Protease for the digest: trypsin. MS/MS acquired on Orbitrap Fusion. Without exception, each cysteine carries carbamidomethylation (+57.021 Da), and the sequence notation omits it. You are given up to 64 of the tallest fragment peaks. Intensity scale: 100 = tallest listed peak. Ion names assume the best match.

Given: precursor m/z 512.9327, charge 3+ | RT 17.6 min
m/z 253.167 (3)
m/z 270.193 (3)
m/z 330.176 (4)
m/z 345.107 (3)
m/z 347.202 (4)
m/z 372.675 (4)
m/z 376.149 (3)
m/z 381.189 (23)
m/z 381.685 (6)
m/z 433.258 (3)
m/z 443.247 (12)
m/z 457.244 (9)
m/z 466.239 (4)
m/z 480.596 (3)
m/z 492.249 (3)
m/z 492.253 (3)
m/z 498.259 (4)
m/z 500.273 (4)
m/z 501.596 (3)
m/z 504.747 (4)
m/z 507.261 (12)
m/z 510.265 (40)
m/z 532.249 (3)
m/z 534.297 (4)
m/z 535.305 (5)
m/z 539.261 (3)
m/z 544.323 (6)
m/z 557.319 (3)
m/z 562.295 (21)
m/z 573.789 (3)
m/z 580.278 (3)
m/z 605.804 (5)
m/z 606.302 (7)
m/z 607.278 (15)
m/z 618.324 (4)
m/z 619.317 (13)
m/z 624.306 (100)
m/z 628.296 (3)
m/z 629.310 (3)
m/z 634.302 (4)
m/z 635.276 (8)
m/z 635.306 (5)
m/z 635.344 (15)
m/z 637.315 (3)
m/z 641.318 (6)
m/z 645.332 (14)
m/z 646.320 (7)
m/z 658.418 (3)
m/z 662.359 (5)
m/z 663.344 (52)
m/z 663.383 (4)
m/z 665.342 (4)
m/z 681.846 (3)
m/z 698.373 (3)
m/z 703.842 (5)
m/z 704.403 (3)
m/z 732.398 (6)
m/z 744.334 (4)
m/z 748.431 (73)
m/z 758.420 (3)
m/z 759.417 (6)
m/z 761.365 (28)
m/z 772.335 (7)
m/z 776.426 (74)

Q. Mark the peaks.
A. [(347.202, "y3"), (510.265, "y4"), (624.306, "y5"), (761.365, "y6"), (381.189, "y6²⁺"), (634.302, "y10²⁺"), (270.193, "b2"), (433.258, "b3"), (562.295, "b4"), (663.344, "b5"), (776.426, "b6"), (457.244, "b7²⁺"), (646.320, "b10²⁺"), (681.846, "b11²⁺"), (330.176, "y3-NH3"), (492.253, "y4-H2O"), (606.302, "y5-H2O"), (607.278, "y5-NH3"), (744.334, "y6-NH3"), (372.675, "y6-NH3²⁺"), (703.842, "y11-NH3²⁺"), (253.167, "b2-NH3"), (645.332, "b5-H2O"), (758.420, "b6-H2O"), (637.315, "b10-H2O²⁺"), (534.297, "a4"), (635.344, "a5"), (748.431, "a6"), (507.261, "precursor-NH3³⁺"), (466.239, "int. TLHN")]

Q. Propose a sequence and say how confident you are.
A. LRYETLHNYTAR, probability 0.99

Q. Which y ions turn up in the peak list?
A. y3, y4, y5, y6 and y10.

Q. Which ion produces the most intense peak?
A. m/z 624.306 = y5; the last 5 residues (NYTAR), charge 1+.

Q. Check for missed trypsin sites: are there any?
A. 1; cleavage was missed after R2.